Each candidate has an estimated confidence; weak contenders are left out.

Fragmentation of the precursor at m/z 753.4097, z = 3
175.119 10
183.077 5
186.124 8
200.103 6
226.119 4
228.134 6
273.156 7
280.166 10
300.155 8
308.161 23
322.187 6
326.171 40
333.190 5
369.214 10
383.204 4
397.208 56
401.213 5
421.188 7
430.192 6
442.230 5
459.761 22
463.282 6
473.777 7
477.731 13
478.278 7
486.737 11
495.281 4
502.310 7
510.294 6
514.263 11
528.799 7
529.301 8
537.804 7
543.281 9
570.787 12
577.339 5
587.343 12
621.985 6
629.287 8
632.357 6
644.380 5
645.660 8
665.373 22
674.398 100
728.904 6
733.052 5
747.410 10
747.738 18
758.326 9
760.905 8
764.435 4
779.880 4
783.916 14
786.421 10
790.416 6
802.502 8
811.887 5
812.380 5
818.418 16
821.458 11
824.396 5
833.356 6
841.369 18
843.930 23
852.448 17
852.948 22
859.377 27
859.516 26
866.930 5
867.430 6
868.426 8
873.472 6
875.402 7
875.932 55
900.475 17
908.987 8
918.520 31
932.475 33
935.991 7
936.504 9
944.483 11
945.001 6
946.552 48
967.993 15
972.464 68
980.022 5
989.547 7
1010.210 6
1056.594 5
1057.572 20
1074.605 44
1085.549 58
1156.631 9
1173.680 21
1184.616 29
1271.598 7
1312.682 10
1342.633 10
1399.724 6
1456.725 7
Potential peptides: {"RLEDDETLLVQSGKPVGVFR": "very strong, 99%"}
Chemical formula: C99H164N28O32; Precursor mass error: +0.3 ppm; Backbone bonds with an ion: 15 of 19; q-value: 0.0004; Source protein: Urocanate hydratase (hutU, B8H2R9); Protein positions: 72-91; Stretches of unproven order: R1-D4, G17-V18
Peak annotations:
y1	175.119
y2	322.187
y4	478.278
y5	577.339
y6	674.398
y7	802.502
y8	859.516
y9	946.552
y9++	473.777
y10	1074.605
y10++	537.804
y11	1173.680
y11++	587.343
b4	514.263
b5	629.287
b6	758.326
b7	859.377
b7++	430.192
b8	972.464
b8++	486.737
b9	1085.549
b9++	543.281
b10	1184.616
b11	1312.682
b12	1399.724
b13	1456.725
y10-H2O	1056.594
y10-NH3	1057.572
y10-H2O++	528.799
y10-NH3++	529.301
y11-NH3	1156.631
b7-H2O	841.369
b7-H2O++	421.188
b8-H2O++	477.731
b14-H2O++	783.916
p-H2O+++	747.410
p-NH3+++	747.738
int. GK	186.124
int. VQ	228.134
int. SGK	273.156
int. QSGK	401.213

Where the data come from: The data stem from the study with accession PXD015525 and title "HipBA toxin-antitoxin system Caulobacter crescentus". Taxon: Caulobacter vibrioides NA1000. Experimental condition: strain: NA1000; material: cells; genotype: wild type; time: exponential phase; medium: PYE; extract: SCX fraction, IMAC phosphopeptide enrichment. Protease: trypsin. Mass spectrometer Q Exactive, fragmentation HCD.